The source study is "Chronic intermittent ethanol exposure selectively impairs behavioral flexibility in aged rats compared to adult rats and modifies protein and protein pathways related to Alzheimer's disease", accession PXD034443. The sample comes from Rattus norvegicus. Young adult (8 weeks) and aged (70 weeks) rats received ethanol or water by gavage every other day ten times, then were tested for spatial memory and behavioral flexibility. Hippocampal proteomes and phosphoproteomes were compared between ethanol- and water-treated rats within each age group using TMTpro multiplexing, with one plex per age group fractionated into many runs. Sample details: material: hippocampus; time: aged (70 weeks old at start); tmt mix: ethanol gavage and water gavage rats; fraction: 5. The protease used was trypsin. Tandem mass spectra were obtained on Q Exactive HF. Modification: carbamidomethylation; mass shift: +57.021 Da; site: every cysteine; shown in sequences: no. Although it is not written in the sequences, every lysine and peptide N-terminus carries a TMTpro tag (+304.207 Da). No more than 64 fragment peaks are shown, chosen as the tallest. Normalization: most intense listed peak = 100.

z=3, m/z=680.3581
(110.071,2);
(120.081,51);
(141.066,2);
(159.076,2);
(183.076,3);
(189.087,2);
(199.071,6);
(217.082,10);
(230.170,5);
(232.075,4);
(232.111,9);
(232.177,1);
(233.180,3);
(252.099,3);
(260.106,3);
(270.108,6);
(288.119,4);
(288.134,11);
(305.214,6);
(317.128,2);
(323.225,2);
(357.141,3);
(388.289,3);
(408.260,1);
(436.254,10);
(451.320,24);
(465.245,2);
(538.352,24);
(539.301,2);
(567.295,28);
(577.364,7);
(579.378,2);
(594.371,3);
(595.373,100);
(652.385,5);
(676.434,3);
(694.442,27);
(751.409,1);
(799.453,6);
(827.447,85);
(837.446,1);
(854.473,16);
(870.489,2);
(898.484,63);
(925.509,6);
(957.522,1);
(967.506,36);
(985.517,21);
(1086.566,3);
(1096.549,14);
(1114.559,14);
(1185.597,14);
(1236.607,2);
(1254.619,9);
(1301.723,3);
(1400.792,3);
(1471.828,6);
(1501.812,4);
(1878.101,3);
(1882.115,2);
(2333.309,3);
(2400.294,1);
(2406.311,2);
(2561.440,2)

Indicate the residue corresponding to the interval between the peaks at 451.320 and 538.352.
The gap amounts to 87.032; the matching residue is serine (S) at residue mass 87.032.

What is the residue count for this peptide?
Residue count: 13.

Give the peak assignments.
451.320 -> y1; 538.352 -> y2; 595.373 -> y3; 694.442 -> y4; 854.473 -> y5; 925.509 -> y6; 436.254 -> b1; 567.295 -> b2; 827.447 -> b4; 898.484 -> b5; 985.517 -> b6; 1114.559 -> b7; 1185.597 -> b8; 577.364 -> y3-H2O; 676.434 -> y4-H2O; 837.446 -> y5-NH3; 967.506 -> b6-H2O; 1096.549 -> b7-H2O; 408.260 -> a1; 539.301 -> a2; 652.385 -> a3; 799.453 -> a4; 870.489 -> a5; 957.522 -> a6; 1086.566 -> a7; 141.066 -> int(AS-H2O); 159.076 -> int(AS); 189.087 -> int(SE-CO); 199.071 -> int(SE-H2O); 217.082 -> int(SE); 232.075 -> int(AC); 232.111 -> int(CV-CO); 260.106 -> int(CV); 270.108 -> int(ASE-H2O); 288.119 -> int(ASE); 317.128 -> int(CVG); 120.081 -> Imm-F; 305.214 -> tag ion

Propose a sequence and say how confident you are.
MMLFASEACVGSK (prob. 0.99)